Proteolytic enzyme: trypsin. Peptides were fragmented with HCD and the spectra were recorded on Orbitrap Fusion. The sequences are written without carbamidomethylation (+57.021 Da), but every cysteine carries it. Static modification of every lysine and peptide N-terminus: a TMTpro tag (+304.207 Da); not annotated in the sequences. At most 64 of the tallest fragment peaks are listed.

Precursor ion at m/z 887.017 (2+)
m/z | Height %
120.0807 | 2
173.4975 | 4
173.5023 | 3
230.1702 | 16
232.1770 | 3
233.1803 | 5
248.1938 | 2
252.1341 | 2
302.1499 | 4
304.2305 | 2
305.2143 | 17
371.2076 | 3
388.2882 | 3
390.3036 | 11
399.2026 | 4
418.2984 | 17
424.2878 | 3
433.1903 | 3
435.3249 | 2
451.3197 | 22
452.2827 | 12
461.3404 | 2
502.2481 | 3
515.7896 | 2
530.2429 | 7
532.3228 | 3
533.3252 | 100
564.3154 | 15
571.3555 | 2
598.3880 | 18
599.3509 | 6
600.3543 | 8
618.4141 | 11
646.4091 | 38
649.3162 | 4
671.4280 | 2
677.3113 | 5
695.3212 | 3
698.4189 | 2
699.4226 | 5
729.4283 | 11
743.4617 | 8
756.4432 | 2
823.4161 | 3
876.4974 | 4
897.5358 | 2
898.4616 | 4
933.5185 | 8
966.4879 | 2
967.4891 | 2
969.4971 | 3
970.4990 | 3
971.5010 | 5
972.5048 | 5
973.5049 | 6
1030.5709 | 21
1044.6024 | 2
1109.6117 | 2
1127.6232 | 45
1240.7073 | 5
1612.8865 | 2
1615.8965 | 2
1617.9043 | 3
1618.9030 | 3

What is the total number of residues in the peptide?
The peptide is 10 residues long.

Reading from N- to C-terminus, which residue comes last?
K, lysine.

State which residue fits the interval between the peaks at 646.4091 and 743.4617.
The step is 97.0526; proline (P) has residue mass 97.0528 and matches it.

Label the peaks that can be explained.
y1 +K (451.3197) | y2 +F (598.3880) | y3 +M (729.4283) | y4 +F (876.4974) | y5 +G (933.5185) | y6 +P (1030.5709) | y6^2+ (515.7896) | y7 +P (1127.6232) | y7^2+ (564.3154) | y8 +L (1240.7073) | b1 +L (418.2984) | b2 +D (533.3252) | b3 +L (646.4091) | b4 +P (743.4617) | b6 +PG (897.5358) | b7 +F (1044.6024) | a1 (390.3036) | a3 (618.4141) | int PPG (252.1341) | int PGF (302.1499) | int PPGF (399.2026) | int PGFM (433.1903) | int PPGFM (530.2429) | int PPGFMF (677.3113) | Imm-F (120.0807) | whole tag (305.2143)

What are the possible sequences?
{"LDLPPGFMFK": 0.99}